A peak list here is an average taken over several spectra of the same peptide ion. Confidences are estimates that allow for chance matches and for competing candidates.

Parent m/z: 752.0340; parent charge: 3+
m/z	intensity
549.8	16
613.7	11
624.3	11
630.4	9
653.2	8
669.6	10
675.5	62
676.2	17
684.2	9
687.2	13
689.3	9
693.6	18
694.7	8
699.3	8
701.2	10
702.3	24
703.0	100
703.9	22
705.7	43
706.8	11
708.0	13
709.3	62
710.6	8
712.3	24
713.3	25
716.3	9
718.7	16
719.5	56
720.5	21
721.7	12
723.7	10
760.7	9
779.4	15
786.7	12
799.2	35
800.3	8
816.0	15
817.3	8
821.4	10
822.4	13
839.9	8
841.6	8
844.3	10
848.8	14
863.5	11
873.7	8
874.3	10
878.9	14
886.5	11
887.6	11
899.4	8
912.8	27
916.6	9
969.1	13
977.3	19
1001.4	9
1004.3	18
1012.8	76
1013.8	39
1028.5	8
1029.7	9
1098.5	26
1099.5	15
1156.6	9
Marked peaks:
624.3 → y(5)
886.5 → y(7) +FD
1001.4 → y(8) +D
1098.5 → y(9) +P
549.8 → y(9)(2+)
799.2 → y(13)(2+)
912.8 → y(15)(2+) +NI
977.3 → y(16)(2+) +E
1012.8 → y(17)(2+) +A
675.5 → y(17)(3+)
899.4 → b(8)
1028.5 → b(9) +E
1156.6 → b(10) +K
816.0 → b(14)(2+)
1099.5 → y(9) isotope
Leading candidate: TEAENIKIEKPDFDAYNEK 99%
Modifications: none; Molecular formula: C99H152N24O36; Intensity explained: 29%; Stretches of unproven order: T1-E2, N5-I6, K7-I8, F13-D14, A15-K19

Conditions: Derived from Plasmodium falciparum. Fragment ions were generated by CID. Fragment masses are of low resolution, good to about 0.5 m/z.